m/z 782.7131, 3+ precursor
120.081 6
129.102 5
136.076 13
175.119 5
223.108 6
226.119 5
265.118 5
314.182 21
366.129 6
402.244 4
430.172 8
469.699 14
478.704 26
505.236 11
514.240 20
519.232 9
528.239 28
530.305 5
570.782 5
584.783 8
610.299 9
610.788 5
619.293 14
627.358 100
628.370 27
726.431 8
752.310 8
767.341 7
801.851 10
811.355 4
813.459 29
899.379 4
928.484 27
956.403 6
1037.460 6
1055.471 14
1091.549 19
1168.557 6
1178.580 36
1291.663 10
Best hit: EYHQGHFGVISYDSVPQINR - 99%
Modified residues: none; Intensity explained: 83%; Bond coverage: 14 of 19; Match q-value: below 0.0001
Fragment annotation:
120.081 6 immonium F
129.102 5 n/a
136.076 13 immonium Y
175.119 5 y1
223.108 6 n/a
226.119 5 internal PQ
265.118 5 a2
314.182 21 y5++
366.129 6 internal SYD
402.244 4 y3
430.172 8 b3
469.699 14 b8-H2O++
478.704 26 b8++
505.236 11 n/a
514.240 20 n/a
519.232 9 b9-H2O++
528.239 28 b9++
530.305 5 y4
570.782 5 n/a
584.783 8 b10++
610.299 9 n/a
610.788 5 n/a
619.293 14 b11-H2O++
627.358 100 y5
628.370 27 n/a
726.431 8 y6
752.310 8 b6
767.341 7 b13++
801.851 10 b14-H2O++
811.355 4 n/a
813.459 29 y7
899.379 4 b7
928.484 27 y8
956.403 6 b8
1037.460 6 b9-H2O
1055.471 14 b9
1091.549 19 y9
1168.557 6 b10
1178.580 36 y10
1291.663 10 y11

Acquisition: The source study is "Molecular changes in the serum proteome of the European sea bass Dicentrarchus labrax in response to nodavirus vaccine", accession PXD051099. The biological material was derived from Dicentrarchus labrax. Serum proteins run briefly into SDS-PAGE, excised as a single band, trypsin digested; peptides separated by reverse-phase nanoLC (Vanquish Neo) and analysed label-free on an Orbitrap Exploris 480. The sample: material: blood serum. Digest: trypsin. Data acquired on Orbitrap Exploris 480.